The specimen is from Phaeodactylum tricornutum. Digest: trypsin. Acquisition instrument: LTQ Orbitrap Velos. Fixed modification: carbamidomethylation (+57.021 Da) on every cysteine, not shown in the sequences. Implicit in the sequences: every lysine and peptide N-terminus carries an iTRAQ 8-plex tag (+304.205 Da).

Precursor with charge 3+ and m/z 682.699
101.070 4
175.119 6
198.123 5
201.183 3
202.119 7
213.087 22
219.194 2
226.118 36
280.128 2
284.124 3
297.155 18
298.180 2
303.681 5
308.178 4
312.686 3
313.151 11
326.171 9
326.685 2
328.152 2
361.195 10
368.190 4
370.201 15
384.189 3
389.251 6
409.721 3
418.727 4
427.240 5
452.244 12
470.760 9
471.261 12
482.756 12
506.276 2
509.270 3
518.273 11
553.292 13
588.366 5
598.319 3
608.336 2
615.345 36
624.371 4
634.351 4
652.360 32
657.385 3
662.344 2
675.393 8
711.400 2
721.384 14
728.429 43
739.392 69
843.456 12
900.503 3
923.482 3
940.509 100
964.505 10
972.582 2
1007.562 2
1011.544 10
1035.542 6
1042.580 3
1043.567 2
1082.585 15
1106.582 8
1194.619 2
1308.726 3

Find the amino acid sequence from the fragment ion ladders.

For the precursor at m/z 682.699 in charge state 3+, the neutral mass is 2045.075 Da.

Starting from water plus a proton (19.018), the y series reads from the C-terminus:
y1 175.119: +156.101 = R
y3 389.251: +214.132 = a gap consistent with L/I + T
y5 615.345: +226.094 = a gap consistent with E + P
y6 728.429: +113.084 = L/I
y7 843.456: +115.027 = D
y8 940.509: +97.053 = P
y9 1011.544: +71.035 = A
y10 1082.585: +71.041 = A
Remaining mass between the last y ion and MH+: 963.50 = an unread stretch

The b series goes from the N-terminus, and its starting value is a proton (1.007):
b1 452.244: +451.237 = M(+15.99) with the terminal +304.21
b2 553.292: +101.048 = T
b3 652.360: +99.068 = V
b4 739.392: +87.032 = S
b6 964.505: +225.113 = a gap consistent with P + Q
b7 1035.542: +71.037 = A
b8 1106.582: +71.040 = A

That gives M[Oxidation]TVS[225.113 Da]AAPDL[226.094 Da][214.132 Da]R; these steps do not settle the rest. L is written for L/I.

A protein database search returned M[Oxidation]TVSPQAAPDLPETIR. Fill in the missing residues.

- PQ: calculated 225.111, observed 225.113
- PE: calculated 226.095, observed 226.094
- TI: calculated 214.132, observed 214.132
Total: 2045.077 Da calculated, 2045.075 Da from the precursor.

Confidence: confident, 99%
Ions assigned: y1 +R = 175.119 | y3 +TI = 389.251 | y5 +PE = 615.345 | y5 2+ = 308.178 | y6 +L = 728.429 | y7 +D = 843.456 | y8 +P = 940.509 | y8 2+ = 470.760 | y9 +A = 1011.544 | y9 2+ = 506.276 | y10 +A = 1082.585 | b1 +M[Oxidation] = 452.244 | b2 +T = 553.292 | b3 +V = 652.360 | b4 +S = 739.392 | b6 +PQ = 964.505 | b7 +A = 1035.542 | b8 +A = 1106.582 | y5-NH3 = 598.319 | y6-NH3 = 711.400 | y8-NH3 = 923.482 | b3-CH4SO = 588.366 | b3-H2O = 634.351 | b4-CH4SO = 675.393 | b4-H2O = 721.384 | b6-CH4SO = 900.503 | b8-CH4SO = 1042.580 | a3 = 624.371 | int(PQ-CO) = 198.123 | int(PD) = 213.087 | int(PQ) = 226.118 | int(APD) = 284.124 | int(PQA) = 297.155 | int(SPQ) = 313.151 | int(PDL) = 326.171 | int(PET) = 328.152 | int(PQAA) = 368.190 | int(SPQA) = 384.189 | imm. Q = 101.070